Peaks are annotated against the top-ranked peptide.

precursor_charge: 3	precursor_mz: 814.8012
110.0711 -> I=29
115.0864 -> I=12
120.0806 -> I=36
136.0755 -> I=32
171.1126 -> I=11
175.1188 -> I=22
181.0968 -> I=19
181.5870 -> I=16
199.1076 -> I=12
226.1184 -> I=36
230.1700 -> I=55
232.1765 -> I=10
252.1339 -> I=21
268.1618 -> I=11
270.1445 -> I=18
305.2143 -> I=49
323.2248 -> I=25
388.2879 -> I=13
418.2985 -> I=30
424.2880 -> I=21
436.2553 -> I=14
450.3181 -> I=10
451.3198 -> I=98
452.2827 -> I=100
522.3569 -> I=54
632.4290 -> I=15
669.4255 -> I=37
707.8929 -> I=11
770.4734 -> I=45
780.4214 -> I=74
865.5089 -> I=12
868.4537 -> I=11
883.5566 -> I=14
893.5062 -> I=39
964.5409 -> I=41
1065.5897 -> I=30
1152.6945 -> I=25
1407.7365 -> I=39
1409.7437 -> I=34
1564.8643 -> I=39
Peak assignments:
immonium F: 120.0806
internal GL: 171.1126
internal TP-18: 181.0968
internal TP: 199.1076
internal PQ: 226.1184
internal ATP-18: 252.1339
internal ATP: 270.1445
tag ion: 305.2143
a1: 424.2880
y1: 451.3198
b1: 452.2827
y2: 522.3569
y3: 669.4255
y4: 770.4734
b5: 780.4214
a6: 865.5089
y5: 883.5566
b6: 893.5062
b7: 964.5409
b8: 1065.5897
y8: 1152.6945
Possible identities:
1. (+304.21)-FPSSGLATPQPTALTFAK(+304.21), probability 99%
Mods: a TMTpro tag on the N-terminus and a TMTpro tag on K18 | Chemical formula: C101[13C]14H182N22[15N]4O31 | Precursor error: +0.1 ppm | Intensity explained: 65% | Bond coverage: 11 of 17 | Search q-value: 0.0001 | Source protein: Lipid droplet-regulating VLDL assembly factor AUP1 (Aup1, P70295) | Position in protein: 360-377 | Observed mass: 2441.382 Da | Residues the ladder does not order: P2-G5, P9-Q10, P11-A13

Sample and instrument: The sample analysed here came from Mus musculus. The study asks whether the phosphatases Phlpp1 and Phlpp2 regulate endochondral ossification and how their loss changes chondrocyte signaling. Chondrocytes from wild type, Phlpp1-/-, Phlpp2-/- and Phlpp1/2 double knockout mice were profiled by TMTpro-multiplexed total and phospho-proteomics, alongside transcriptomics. Sample conditions: material: chondrocytes; extract: total protein (unenriched); fraction: 08. Proteins were subjected to digestion with trypsin. The spectra were recorded on Orbitrap Fusion Lumos.